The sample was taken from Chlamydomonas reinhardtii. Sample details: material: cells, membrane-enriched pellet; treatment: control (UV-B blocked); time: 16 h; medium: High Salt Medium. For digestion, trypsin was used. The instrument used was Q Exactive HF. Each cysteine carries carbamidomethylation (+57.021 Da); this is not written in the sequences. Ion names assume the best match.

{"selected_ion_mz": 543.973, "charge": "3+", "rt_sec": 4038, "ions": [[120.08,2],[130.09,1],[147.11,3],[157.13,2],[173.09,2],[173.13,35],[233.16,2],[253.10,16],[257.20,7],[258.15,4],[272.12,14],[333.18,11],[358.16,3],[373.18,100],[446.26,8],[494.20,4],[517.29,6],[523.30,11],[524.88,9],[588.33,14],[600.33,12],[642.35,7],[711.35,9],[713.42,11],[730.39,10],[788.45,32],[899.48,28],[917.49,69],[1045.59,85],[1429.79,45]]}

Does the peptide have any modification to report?
No reportable modification.

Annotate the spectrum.
y(1) (147.11), y(3) (333.18), y(4) (446.26), y(5) (517.29), y(6) (588.33), y(8) (788.45), y(9) (917.49), y(10) (1045.59), y(10)^2 (523.30), y(14) (1429.79), b(7) (713.42), y(1)-NH3 (130.09), y(2)-H2O (258.15), y(9)-H2O (899.48), a(2) (173.13), internal AEA (272.12)

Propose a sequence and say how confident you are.
TVAEAIKESIAAIGEK 0.99

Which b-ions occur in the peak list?
b7.